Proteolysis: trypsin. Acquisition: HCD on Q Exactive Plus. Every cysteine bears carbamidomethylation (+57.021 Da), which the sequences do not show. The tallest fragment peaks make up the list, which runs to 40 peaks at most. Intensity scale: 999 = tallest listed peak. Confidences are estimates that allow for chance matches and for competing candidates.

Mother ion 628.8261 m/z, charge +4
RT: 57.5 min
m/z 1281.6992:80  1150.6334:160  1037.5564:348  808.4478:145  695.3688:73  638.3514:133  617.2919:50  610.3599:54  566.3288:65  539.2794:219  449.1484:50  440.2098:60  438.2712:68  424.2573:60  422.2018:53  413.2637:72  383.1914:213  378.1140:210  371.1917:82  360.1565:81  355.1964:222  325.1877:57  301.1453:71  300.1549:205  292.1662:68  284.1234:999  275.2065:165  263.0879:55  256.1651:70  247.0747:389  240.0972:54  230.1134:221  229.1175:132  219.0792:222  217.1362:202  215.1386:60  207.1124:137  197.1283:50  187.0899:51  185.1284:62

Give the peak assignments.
{"b3": 256.1651, "y2": 275.2065, "internal PAD": 284.1234, "internal AID": 300.1549, "internal GVPA": 325.1877, "internal IDM": 360.1565, "internal QIE": 371.1917, "internal DMM": 378.1140, "internal VPAD": 383.1914, "b5": 424.2573, "y3": 438.2712, "b6": 539.2794, "y4": 566.3288, "internal PADVYA": 617.2919, "b7": 638.3514, "y5": 695.3688, "y6": 808.4478, "y8": 1037.5564, "y9": 1150.6334, "y10": 1281.6992}

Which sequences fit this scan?
VGVPADVYAIDMMITQIEQYKK
Confidence in the match: 99%

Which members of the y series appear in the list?
y2, y3, y4, y5, y6, y8, y9 and y10.

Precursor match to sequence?
Error in ppm: 0.0 (calculated m/z 628.8261).

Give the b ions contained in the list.
b3, b5, b6 and b7.